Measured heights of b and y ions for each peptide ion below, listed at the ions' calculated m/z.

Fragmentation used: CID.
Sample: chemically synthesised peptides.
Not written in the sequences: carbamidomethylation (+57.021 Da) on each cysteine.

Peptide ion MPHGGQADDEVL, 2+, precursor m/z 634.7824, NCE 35
229.1005,34 "b2"
231.1703,54 "y2"
340.1527,13 "b7^2"
360.2129,21 "y3"
366.1594,17 "b3"
423.1809,10 "b4"
455.1796,90 "b9^2"
475.2399,40 "y4"
480.2024,18 "b5"
519.7009,206 "b10^2"
569.2351,1000 "b11^2"
569.2622,1000 "y11^2"
590.2668,83 "y5"
608.2609,101 "b6"
661.3039,12 "y6"
679.2980,37 "b7"
789.3625,4 "y7"
794.3250,52 "b8"
846.3840,6 "y8"
903.4054,15 "y9"
909.3519,46 "b9"
1038.3945,213 "b10"
1040.4644,59 "y10"
1137.4629,51 "b11"
1137.5171,51 "y11"

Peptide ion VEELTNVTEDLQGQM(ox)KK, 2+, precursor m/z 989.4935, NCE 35
358.1609,73 "b3"
422.2432,92 "y3"
471.2449,56 "b4"
482.2500,11 "y8^2"
550.3018,22 "y4"
572.2926,73 "b5"
597.2952,20 "y10^2"
607.3232,285 "y5"
686.3356,100 "b6"
703.8508,100 "y12^2"
735.3818,100 "y6"
754.3747,199 "y13^2"
785.4039,476 "b7"
810.9167,342 "y14^2"
848.4658,681 "y7"
875.4380,456 "y15^2"
886.4517,122 "b8"
916.4407,48 "b16^2"
939.9593,165 "y16^2"
963.4928,434 "y8"
1015.4942,62 "b9"
1092.5354,273 "y9"
1130.5211,352 "b10"
1193.5830,1000 "y10"
1243.6052,87 "b11"
1292.6515,278 "y11"
1371.6638,109 "b12"
1406.6945,250 "y12"
1428.6853,15 "b13"
1507.7421,182 "y13"
1556.7439,25 "b14"
1620.8262,15 "y14"
1703.7793,10 "b15"
1749.8688,22 "y15"
1831.8743,8 "b16"

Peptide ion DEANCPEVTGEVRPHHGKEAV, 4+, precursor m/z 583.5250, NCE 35
189.1234,3 "y2"
214.1186,2 "y6^3"
245.0768,168 "b2"
252.1448,8 "y5^2"
259.8049,1 "y7^3"
292.1559,1 "y8^3"
316.1139,47 "b3"
318.1660,4 "y3"
320.6743,9 "y6^2"
344.1895,3 "y9^3"
377.2123,8 "y10^3"
389.2037,3 "y7^2"
420.2266,6 "y11^3"
430.1569,44 "b4"
439.2337,12 "y12^3"
446.2609,6 "y4"
472.9163,66 "y13^3"
503.2824,18 "y5"
505.9391,41 "y14^3"
515.7807,76 "y9^2"
548.9532,38 "y15^3"
565.3149,151 "y10^2"
581.3042,1 "y16^3"
590.1875,19 "b5"
610.2726,8 "b16^3"
629.8362,31 "y11^2"
634.6478,151 "y17^3"
640.3413,11 "y6"
658.3469,100 "y12^2"
672.6620,361 "y18^3"
687.2403,23 "b6"
696.3411,1000 "y19^3"
708.8707,223 "y13^2"
729.3199,14 "b13^2"
739.3553,26 "y20^3"
758.4050,159 "y14^2"
777.4002,8 "y7"
816.2828,83 "b7"
822.9263,36 "y15^2"
846.3757,7 "b15^2"
871.4526,283 "y16^2"
874.4530,7 "y8"
915.3513,6 "b8"
943.4160,3 "b17^2"
951.4680,38 "y17^2"
1007.4634,1 "b18^2"
1008.4894,1 "y18^2"
1016.3989,1 "b9"
1030.5541,1 "y9"
1073.4204,1 "b10"
1108.5293,1 "y20^2"
1129.6226,1 "y10"
1202.4630,1 "b11"

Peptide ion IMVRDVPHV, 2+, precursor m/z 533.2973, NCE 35
226.1368,15 "y4^2"
245.1318,50 "b2"
255.1452,38 "y2"
308.1678,17 "b5^2"
344.2002,74 "b3"
352.1979,21 "y3"
357.7020,13 "b6^2"
361.7008,4 "y6^2"
406.2284,31 "b7^2"
411.2350,41 "y7^2"
451.2664,217 "y4"
474.7578,1000 "b8^2"
476.7553,166 "y8^2"
500.3014,138 "b4"
566.2933,3 "y5"
615.3283,21 "b5"
722.3944,9 "y6"
811.4495,61 "b7"
821.4628,65 "y7"
948.5084,69 "b8"
952.5033,9 "y8"

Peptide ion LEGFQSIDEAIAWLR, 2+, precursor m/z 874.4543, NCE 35
243.1339,1 "b2"
288.2030,152 "y2"
300.1554,58 "b3"
447.2238,57 "b4"
474.2823,442 "y3"
487.2587,8 "y8^2"
545.3195,983 "y4"
575.2824,113 "b5"
587.3168,3 "y10^2"
651.3461,28 "y11^2"
658.4035,294 "y5"
662.3144,41 "b6"
724.8802,34 "y12^2"
729.4406,284 "y6"
753.3910,39 "y13^2"
775.3985,119 "b7"
817.9123,47 "y14^2"
858.4832,236 "y7"
890.4254,68 "b8"
973.5101,1000 "y8"
1019.4680,52 "b9"
1086.5942,301 "y9"
1090.5051,99 "b10"
1173.6262,793 "y10"
1203.5892,191 "b11"
1274.6263,121 "b12"
1301.6848,278 "y11"
1448.7533,20 "y12"
1460.7056,94 "b13"
1505.7747,102 "y13"
1573.7897,45 "b14"
1634.8173,2 "y14"